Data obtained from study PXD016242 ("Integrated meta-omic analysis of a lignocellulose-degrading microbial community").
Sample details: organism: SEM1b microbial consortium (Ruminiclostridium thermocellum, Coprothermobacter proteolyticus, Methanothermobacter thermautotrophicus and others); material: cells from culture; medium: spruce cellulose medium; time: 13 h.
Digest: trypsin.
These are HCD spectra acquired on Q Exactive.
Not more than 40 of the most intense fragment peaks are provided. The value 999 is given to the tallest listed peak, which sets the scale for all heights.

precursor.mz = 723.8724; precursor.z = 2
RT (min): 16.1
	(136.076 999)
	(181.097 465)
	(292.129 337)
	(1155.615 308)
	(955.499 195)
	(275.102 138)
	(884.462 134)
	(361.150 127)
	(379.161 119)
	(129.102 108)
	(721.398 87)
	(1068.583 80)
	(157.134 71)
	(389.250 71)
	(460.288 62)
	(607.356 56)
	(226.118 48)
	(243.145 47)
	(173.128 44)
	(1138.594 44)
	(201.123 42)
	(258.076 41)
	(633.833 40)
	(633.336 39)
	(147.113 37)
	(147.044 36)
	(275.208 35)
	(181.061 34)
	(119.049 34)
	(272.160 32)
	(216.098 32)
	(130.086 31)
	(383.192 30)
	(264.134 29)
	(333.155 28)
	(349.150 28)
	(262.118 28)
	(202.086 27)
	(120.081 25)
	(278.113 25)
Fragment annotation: {"y1": 147.113, "y2": 275.208, "y3": 389.250, "y4": 460.288, "y5": 607.356, "y6": 721.398, "y7": 884.462, "y8": 955.499, "y9": 1068.583, "y10": 1155.615, "b2": 292.129, "b3": 379.161, "y1-18": 129.102, "y1-17": 130.086, "y10-17": 1138.594, "y11-18^2+": 633.336, "y11-17^2+": 633.833, "b2-17": 275.102, "b3-18": 361.150, "a2": 264.134, "SL-28 internal": 173.128, "SL internal": 201.123, "QS internal": 216.098, "NK internal": 243.145, "NF internal": 262.118, "SLA internal": 272.160, "YN internal": 278.113, "NFA internal": 333.155, "AYN internal": 349.150, "imm(F)": 120.081, "imm(Y)": 136.076}
Call: YQSLAYNFANKK (99%)
Error: -0.0 ppm; Share of listed intensity explained: 81%; Backbone bonds with an ion: 10 of 11; Protein match: Cupin 2 conserved barrel domain protein (Cthe_0552, A3DCV9); Position in protein: 96-107; Organism: Acetivibrio thermocellus; Residues the ladder does not order: Y1-Q2